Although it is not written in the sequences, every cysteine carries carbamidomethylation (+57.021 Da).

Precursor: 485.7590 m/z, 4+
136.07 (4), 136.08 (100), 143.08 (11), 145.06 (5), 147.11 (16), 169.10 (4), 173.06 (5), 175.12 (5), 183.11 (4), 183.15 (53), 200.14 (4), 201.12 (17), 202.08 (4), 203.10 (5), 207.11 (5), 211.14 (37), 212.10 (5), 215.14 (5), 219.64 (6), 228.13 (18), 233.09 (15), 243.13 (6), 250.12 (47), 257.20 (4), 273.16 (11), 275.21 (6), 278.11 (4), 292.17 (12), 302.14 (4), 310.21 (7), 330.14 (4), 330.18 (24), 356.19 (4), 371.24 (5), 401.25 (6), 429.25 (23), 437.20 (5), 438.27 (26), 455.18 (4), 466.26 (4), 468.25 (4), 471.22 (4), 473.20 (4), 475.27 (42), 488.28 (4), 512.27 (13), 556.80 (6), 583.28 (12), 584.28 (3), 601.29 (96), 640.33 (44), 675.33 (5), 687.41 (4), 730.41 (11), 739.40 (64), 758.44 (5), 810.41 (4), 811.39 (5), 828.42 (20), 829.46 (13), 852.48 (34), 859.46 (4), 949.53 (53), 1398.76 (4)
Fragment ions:
- 147.11: y1
- 275.21: y2
- 438.27: y3
- 219.64: y3(2+)
- 640.33: y5
- 739.40: y6
- 852.48: y7
- 949.53: y8
- 475.27: y8(2+)
- 556.80: y9(2+)
- 273.16: b3
- 330.18: b4
- 429.25: b5
- 601.29: b7
- 828.42: b9
- 257.20: y2-18
- 466.26: y8-18(2+)
- 468.25: b6-18
- 583.28: b7-18
- 810.41: b9-18
- 811.39: b9-17
- 401.25: a5
- 145.06: int. SG
- 173.06: int. GD
- 183.15: int. PL-28
- 200.14: int. LN-28
- 202.08: int. SGG
- 211.14: int. PL
- 228.13: int. LN
- 250.12: int. NY-28
- 278.11: int. NY
- 292.17: int. YK
- 302.14: int. VSD
- 310.21: int. PLV
- 512.27: int. PLVSD
- 675.33: int. PLVSDY
- 136.08: imm Y
Rank 1: KSGGVGDLNYPLVSDYKK, probability 0.99
Backbone bonds with an ion: 12 of 17
Neutral mass: 1939.007 Da
Residues the ladder does not order: K1-G3, G6-D7, L8-N9, S14-D15

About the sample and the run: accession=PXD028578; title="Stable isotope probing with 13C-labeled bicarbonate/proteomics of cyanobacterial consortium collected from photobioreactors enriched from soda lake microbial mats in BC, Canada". Organism(s): Phormidium sp. OSCR. Experimental condition: material: cell pellet; treatment: 13C-bicarbonate (2% 13C); setting: stirred photobioreactor, 16:8 h light:dark. Digestion of the proteins employed trypsin. For these measurements the instrument was Q Exactive and fragmentation was done by HCD.